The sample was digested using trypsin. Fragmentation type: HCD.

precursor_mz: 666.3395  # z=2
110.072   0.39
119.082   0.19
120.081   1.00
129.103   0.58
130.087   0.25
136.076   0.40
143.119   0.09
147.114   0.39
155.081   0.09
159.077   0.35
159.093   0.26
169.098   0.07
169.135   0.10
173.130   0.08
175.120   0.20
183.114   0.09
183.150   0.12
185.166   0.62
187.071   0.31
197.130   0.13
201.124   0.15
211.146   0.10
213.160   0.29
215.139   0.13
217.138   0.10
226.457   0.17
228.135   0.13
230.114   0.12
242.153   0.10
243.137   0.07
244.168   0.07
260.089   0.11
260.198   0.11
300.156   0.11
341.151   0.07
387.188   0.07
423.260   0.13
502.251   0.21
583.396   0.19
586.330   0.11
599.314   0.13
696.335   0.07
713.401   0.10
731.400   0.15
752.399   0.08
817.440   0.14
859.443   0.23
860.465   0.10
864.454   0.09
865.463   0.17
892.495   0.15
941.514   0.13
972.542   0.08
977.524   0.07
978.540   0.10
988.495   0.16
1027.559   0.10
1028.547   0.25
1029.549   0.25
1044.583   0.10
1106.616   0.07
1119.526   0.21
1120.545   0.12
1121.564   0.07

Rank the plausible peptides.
{"VLMESWYYLK": 0.99}

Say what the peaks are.
129.103 y1-H2O, 130.087 y1-NH3, 136.076 Y immonium, 147.114 y1, 159.093 W immonium, 185.166 a2, 213.160 b2, 260.198 y2, 423.260 y3, 586.330 y4, 859.443 y6, 988.495 y7, 1119.526 y8